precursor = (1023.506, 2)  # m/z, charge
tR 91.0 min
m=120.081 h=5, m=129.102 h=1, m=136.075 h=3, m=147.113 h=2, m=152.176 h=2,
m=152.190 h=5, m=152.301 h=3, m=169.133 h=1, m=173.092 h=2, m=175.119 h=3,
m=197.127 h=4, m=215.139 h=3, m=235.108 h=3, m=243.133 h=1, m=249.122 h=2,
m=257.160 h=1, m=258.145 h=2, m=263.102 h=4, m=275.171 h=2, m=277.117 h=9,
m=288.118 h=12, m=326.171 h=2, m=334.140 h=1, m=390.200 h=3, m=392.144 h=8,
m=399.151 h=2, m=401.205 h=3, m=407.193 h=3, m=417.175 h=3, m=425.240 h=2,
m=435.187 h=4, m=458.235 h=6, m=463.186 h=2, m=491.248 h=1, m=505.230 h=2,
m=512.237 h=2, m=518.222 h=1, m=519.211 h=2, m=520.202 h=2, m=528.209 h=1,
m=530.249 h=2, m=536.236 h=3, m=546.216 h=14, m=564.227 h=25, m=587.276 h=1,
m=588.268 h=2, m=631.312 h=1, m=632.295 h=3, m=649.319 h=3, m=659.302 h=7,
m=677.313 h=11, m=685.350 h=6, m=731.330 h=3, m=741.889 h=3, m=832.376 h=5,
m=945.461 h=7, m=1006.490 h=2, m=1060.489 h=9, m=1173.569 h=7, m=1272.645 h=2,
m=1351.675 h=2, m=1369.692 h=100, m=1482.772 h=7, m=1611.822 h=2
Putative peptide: TADFEIPVIDLTGSEGPER
Est. probability: 99%
Mods: none | Monoisotopic mass: 2044.9953 Da | Intensity explained: 86% | Cleavages seen: 14 of 18 | Protein match: Fe2OG dioxygenase domain-containing protein (AXG93_4202s1100, A0A176WFT1) | Residues: 2-20
Ion assignments: 175.119: y1; 458.235: y4; 587.276: y5; 731.330: y7; 832.376: y8; 945.461: y9; 1060.489: y10; 1173.569: y11; 1272.645: y12; 1369.692: y13; 685.350: y13++; 1482.772: y14; 741.889: y14++; 1611.822: y15; 173.092: b2; 288.118: b3; 435.187: b4; 564.227: b5; 677.313: b6; 1351.675: y13-H2O; 417.175: b4-H2O; 546.216: b5-H2O; 659.302: b6-H2O; 407.193: a4; 536.236: a5; 649.319: a6; 169.133: PV-CO internal; 197.127: PV internal; 215.139: LT internal; 235.108: DF-CO internal; 243.133: EI internal; 249.122: FE-CO internal; 263.102: DF internal; 277.117: FE internal; 334.140: ADF internal; 390.200: FEI internal; 392.144: DFE internal; 425.240: PVID internal; 505.230: DFEI internal; 120.081: F immonium

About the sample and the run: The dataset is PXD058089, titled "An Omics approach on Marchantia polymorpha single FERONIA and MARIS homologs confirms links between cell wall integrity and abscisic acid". Sample source (organism): Marchantia polymorpha. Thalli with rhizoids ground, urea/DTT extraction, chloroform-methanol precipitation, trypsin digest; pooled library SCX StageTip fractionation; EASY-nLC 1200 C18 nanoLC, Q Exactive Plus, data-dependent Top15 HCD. Recorded for this sample: run type: fraction series; material: thallus with rhizoids; pooled conditions: Tak-1, Tak-2, Mpfer-1, Mpmri-1; extract: strong cation exchange fractionation; fraction: SCX fraction 5. The digesting enzyme was trypsin. The instrument was Q Exactive Plus, and the fragmentation method was HCD.